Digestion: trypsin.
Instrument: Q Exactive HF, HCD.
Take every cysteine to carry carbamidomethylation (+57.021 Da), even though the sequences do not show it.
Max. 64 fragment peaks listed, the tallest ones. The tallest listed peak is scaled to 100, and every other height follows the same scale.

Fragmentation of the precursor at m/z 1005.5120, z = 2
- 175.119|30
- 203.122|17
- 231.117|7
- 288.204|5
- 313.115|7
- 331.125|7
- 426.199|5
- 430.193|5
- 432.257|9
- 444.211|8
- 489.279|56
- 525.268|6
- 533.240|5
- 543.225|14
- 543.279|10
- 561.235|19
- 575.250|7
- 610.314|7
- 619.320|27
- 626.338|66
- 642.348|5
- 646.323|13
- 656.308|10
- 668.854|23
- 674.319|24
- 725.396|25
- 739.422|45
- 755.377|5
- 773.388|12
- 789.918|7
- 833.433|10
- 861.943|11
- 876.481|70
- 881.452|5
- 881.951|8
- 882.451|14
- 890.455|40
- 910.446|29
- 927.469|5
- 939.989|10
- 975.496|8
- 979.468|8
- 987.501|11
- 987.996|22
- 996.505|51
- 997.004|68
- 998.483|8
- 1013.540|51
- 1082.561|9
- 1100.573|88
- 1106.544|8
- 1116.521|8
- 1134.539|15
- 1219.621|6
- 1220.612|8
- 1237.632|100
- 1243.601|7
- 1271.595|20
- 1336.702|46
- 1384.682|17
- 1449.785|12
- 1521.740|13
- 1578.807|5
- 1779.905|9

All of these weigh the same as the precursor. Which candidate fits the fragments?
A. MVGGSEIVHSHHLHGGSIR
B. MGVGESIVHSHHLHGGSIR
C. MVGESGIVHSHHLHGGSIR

Answer: A, MVGGSEIVHSHHLHGGSIR. Series b and y, matched ions: 30 for A, 26 for B and 28 for C.

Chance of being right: 99%
What each peak is:
- 175.12: y1
- 203.12: a2
- 231.12: b2
- 288.20: y2
- 331.13: int. GGSE
- 432.26: y4
- 489.28: y5
- 525.27: int. HHLH
- 533.24: a6
- 543.23: b6-H2O
- 561.24: b6
- 610.31: y11-H2O 2+
- 619.32: y11 2+
- 626.34: y6
- 646.32: a7
- 656.31: b7-H2O
- 668.85: y12 2+
- 674.32: b7
- 725.40: y13 2+
- 739.42: y7
- 755.38: b8-H2O
- 773.39: b8
- 789.92: y14 2+
- 833.43: y15 2+
- 861.94: y16 2+
- 876.48: y8
- 881.45: y17-H2O 2+
- 881.95: y17-H2O 2+ iso1
- 882.45: a9
- 890.46: y17 2+
- 910.45: b9
- 939.99: y18 2+
- 979.47: b10-H2O
- 996.51: p-H2O 2+
- 997.00: p-NH3 2+
- 1013.54: y9
- 1082.56: y10-H2O
- 1100.57: y10
- 1106.54: a11
- 1116.52: b11-H2O
- 1134.54: b11
- 1219.62: y11-H2O
- 1220.61: y11-NH3
- 1237.63: y11
- 1243.60: a12
- 1271.60: b12
- 1336.70: y12
- 1384.68: b13
- 1449.79: y13
- 1521.74: b14
- 1779.91: y17